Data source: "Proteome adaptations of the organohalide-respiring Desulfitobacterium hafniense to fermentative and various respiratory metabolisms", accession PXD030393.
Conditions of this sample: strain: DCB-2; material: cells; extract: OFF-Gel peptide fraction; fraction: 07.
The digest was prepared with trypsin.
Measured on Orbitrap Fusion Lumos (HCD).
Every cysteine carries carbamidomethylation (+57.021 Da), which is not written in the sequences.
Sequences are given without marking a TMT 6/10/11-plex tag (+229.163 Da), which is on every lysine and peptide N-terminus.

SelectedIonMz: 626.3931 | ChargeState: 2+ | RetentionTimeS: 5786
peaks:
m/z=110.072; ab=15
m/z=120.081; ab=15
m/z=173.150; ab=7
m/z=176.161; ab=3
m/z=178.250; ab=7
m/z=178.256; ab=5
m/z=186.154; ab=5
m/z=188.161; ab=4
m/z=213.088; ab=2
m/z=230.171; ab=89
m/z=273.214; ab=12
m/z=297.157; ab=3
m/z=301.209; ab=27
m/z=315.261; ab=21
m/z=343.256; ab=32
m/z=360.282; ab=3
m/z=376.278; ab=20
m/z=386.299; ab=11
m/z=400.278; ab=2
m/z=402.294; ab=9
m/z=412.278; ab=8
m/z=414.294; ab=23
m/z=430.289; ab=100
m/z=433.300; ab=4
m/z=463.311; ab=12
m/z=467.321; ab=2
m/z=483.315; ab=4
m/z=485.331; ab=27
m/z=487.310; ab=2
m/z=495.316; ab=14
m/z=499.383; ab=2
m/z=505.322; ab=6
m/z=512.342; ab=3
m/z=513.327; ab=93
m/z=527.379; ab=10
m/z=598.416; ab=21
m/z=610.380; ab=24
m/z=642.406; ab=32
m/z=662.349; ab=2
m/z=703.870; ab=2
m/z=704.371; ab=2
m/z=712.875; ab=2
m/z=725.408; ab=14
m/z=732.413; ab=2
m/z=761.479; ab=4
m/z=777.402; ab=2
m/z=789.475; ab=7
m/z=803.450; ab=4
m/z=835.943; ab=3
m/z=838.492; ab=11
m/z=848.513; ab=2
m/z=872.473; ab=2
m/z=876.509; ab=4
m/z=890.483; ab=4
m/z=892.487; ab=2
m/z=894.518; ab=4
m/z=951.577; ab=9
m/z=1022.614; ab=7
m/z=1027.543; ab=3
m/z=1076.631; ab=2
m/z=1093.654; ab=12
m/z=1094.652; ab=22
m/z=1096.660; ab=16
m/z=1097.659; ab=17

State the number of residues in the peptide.
It contains 7 residues.

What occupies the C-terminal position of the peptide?
K (lysine).

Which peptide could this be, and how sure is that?
ALLDFSK
ID confidence: 0.99

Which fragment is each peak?
376.278 -> y1; 463.311 -> y2; 610.380 -> y3; 725.408 -> y4; 838.492 -> y5; 951.577 -> y6; 301.209 -> b1; 414.294 -> b2; 527.379 -> b3; 642.406 -> b4; 789.475 -> b5; 876.509 -> b6; 273.214 -> a1; 386.299 -> a2; 499.383 -> a3; 761.479 -> a5; 848.513 -> a6; 120.081 -> imm(F); 230.171 -> tag ion

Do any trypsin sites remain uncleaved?
The peptide contains none.

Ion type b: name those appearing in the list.
b1, b2, b3, b4, b5 and b6.